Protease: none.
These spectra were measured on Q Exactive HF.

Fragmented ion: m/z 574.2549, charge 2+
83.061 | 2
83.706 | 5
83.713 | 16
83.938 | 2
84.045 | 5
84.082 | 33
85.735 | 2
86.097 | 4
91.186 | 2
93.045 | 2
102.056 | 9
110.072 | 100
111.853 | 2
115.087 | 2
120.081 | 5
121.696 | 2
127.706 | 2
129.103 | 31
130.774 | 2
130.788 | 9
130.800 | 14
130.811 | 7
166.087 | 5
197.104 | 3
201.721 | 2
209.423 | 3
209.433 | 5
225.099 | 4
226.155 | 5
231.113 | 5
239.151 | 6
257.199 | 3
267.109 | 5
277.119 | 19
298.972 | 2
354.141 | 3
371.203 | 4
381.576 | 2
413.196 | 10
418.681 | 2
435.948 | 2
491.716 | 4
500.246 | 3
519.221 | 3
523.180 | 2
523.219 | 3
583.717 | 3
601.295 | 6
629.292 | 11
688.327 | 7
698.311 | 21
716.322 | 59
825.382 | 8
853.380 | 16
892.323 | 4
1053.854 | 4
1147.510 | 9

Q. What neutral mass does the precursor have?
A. First m/z − 1.00728, then × 2: 1146.495 Da.

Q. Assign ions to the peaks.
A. {"166.087": "y1+ +F", "519.221": "y4+ +SHE", "892.323": "y7+ +DEE", "371.203": "b3+ +VRD", "500.246": "b4+ +E", "629.292": "b5+ +E", "716.322": "b6+ +S", "853.380": "b7+ +H", "491.716": "b8++ +E", "277.119": "y2-H2O+", "239.151": "b2-NH3+", "698.311": "b6-H2O+", "418.681": "b7-NH3++", "601.295": "a5+", "688.327": "a6+", "825.382": "a7+", "1147.510": "prec+", "197.104": "int. SH-CO", "225.099": "int. SH", "267.109": "int. HE", "354.141": "int. ESH", "84.045": "Imm-E-H2O", "102.056": "Imm-E", "110.072": "Imm-H", "120.081": "Imm-F"}

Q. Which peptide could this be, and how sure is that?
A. VRDEESHEF [high]

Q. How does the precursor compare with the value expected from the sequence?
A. The error is +0.9 ppm, given a calculated m/z of 574.2544.

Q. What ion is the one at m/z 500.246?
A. m/z 500.246 represents b4+, namely the first 4 residues (VRDE), charge 1+.